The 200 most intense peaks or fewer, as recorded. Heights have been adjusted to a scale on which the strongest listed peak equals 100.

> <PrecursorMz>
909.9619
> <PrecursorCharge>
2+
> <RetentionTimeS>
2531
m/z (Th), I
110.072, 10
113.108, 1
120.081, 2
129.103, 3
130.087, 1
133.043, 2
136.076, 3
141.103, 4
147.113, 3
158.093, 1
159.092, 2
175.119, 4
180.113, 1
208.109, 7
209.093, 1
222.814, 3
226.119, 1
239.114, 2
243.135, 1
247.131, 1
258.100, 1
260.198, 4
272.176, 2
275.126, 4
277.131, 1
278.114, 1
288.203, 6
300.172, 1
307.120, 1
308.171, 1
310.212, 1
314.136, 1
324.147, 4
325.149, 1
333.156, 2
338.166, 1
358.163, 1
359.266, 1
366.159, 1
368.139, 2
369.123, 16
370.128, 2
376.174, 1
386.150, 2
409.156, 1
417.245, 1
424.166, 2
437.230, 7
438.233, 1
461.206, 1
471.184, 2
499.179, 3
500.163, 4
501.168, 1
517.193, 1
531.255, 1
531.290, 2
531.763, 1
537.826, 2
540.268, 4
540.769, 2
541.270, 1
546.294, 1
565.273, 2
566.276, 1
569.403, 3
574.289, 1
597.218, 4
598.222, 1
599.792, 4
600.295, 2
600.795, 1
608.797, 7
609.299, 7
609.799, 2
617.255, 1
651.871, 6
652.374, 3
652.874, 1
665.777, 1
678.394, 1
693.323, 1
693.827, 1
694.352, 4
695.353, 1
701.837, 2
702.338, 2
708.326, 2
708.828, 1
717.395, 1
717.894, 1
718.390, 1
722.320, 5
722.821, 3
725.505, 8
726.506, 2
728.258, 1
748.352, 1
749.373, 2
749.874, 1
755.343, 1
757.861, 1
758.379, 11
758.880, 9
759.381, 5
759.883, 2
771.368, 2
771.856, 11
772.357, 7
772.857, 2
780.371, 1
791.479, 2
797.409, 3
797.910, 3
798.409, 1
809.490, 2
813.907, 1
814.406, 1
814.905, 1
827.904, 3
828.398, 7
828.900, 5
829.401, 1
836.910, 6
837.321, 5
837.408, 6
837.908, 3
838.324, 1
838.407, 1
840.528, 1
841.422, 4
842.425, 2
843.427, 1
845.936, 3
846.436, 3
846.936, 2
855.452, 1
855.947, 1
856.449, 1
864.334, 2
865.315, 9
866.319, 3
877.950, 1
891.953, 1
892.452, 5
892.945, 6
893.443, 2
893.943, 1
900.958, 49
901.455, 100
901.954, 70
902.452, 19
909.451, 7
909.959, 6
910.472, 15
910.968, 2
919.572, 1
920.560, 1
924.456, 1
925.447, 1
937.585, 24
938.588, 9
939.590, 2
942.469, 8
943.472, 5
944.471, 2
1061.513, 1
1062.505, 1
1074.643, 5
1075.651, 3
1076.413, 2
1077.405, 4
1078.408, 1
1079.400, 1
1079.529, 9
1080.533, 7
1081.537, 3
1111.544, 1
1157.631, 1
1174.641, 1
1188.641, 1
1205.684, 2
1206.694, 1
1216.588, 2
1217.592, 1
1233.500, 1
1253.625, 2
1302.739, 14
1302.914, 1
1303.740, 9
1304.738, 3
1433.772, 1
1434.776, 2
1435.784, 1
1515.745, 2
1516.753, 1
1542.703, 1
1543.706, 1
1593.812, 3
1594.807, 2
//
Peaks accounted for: {"147.113": "y_1", "260.198": "y_2", "359.266": "y_3", "569.403": "y_5", "725.505": "y_6", "840.528": "y_7", "937.585": "y_8", "1074.643": "y_9", "537.826": "y_9(2+)", "1205.684": "y_10", "1302.739": "y_11", "651.871": "y_11(2+)", "1433.772": "y_12", "717.395": "y_12(2+)", "1593.812": "y_13", "797.409": "y_13(2+)", "845.936": "y_14(2+)", "226.119": "b_2", "386.150": "b_3", "517.193": "b_4", "780.371": "b_13(2+)", "836.910": "b_14(2+)", "129.103": "y_1-H2O", "130.087": "y_1-NH3", "919.572": "y_8-H2O", "920.560": "y_8-NH3", "208.109": "b_2-H2O", "209.093": "b_2-NH3", "368.139": "b_3-H2O", "369.123": "b_3-NH3", "499.179": "b_4-H2O", "500.163": "b_4-NH3", "597.218": "b_5-NH3", "728.258": "b_6-NH3", "864.334": "b_7-H2O", "865.315": "b_7-NH3", "1076.413": "b_9-H2O", "1077.405": "b_9-NH3", "1233.500": "b_10-NH3", "617.255": "b_10-NH3(2+)", "665.777": "b_11-NH3(2+)", "722.320": "b_12-NH3(2+)", "1542.703": "b_13-NH3", "771.368": "b_13-H2O(2+)", "771.856": "b_13-NH3(2+)", "827.904": "b_14-H2O(2+)", "828.398": "b_14-NH3(2+)", "900.958": "precursor-H2O(2+)", "901.455": "precursor-NH3(2+)", "909.959": "precursor(2+)", "310.212": "int PLV", "366.159": "int PMH", "678.394": "int PDRPLV", "110.072": "immonium H", "133.043": "immonium C(cam)", "370.128": "b_3-NH3+i", "501.168": "b_4-NH3+i", "598.222": "b_5-NH3+i", "652.374": "y_11(2+)+i", "652.874": "y_11(2+)+2i", "717.894": "y_12(2+)+i", "718.390": "y_12(2+)+2i", "722.821": "b_12-NH3(2+)+i", "726.506": "y_6+i", "772.357": "b_13-NH3(2+)+i", "772.857": "b_13-NH3(2+)+2i", "797.910": "y_13(2+)+i", "798.409": "y_13(2+)+2i", "828.900": "b_14-NH3(2+)+i", "829.401": "b_14-NH3(2+)+2i", "837.408": "b_14(2+)+i", "837.908": "b_14(2+)+2i", "838.407": "b_14(2+)+3i", "846.436": "y_14(2+)+i", "846.936": "y_14(2+)+2i", "866.319": "b_7-NH3+i", "901.954": "precursor-NH3(2+)+i", "902.452": "precursor-NH3(2+)+2i", "938.588": "y_8+i", "939.590": "y_8+2i", "1075.651": "y_9+i", "1078.408": "b_9-NH3+i", "1206.694": "y_10+i", "1303.740": "y_11+i", "1304.738": "y_11+2i", "1434.776": "y_12+i", "1435.784": "y_12+2i", "1543.706": "b_13-NH3+i", "1594.807": "y_13+i"}
Candidate peptides:
1. QPC(cam)MPMHPDRPLVIK [0.99]
Calculated monoisotopic mass: 1817.9103 Da | Error: -0.6 ppm | Intensity explained: 67% | Organism: Homo sapiens | Neutral mass: 1817.909 Da | Order not shown by the fragments: P11-L12

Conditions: This sample is of Homo sapiens origin. The sample: material: kidney tissue; method: LC-MS/MS, Q Exactive HF. Protein cleavage by trypsin. The technique used to fragment the peptides was HCD.